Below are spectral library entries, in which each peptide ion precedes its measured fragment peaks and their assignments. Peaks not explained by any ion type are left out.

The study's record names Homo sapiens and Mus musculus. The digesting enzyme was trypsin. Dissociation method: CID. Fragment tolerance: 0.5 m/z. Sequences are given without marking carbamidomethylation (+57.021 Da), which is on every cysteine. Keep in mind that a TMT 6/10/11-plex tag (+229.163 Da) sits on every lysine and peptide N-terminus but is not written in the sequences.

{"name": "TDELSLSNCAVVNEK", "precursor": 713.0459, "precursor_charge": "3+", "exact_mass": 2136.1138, "peakList": [[359.21, 8, "y1-NH3+"], [376.14, 38, "y1+"], [487.31, 7, "y2-H2O+"], [505.26, 35, "y2+"], [602.24, 16, "y3-NH3+"], [603.24, 8, "y3-NH3+ 13C"], [619.21, 72, "y3+"], [620.13, 30, "y3+ 13C"], [625.15, 25, "y9++ or b9++"], [660.81, 81, "b10++"], [670.27, 18, "b4-H2O+"], [688.21, 45, "b4+"], [689.24, 17, "b4+ 13C"], [701.16, 100, "b11-H2O++"], [718.22, 26, "y4+"], [719.23, 7, "y4+ 13C"], [759.69, 74, "b12++"], [816.73, 11, "b13++"], [881.84, 57, "b14++"], [888.33, 27, "b6+ or y6+"], [904.39, 8, "y14++"], [1089.52, 7, "b8+"], [1320.51, 11, "b10+"]]}
P(correct): 99%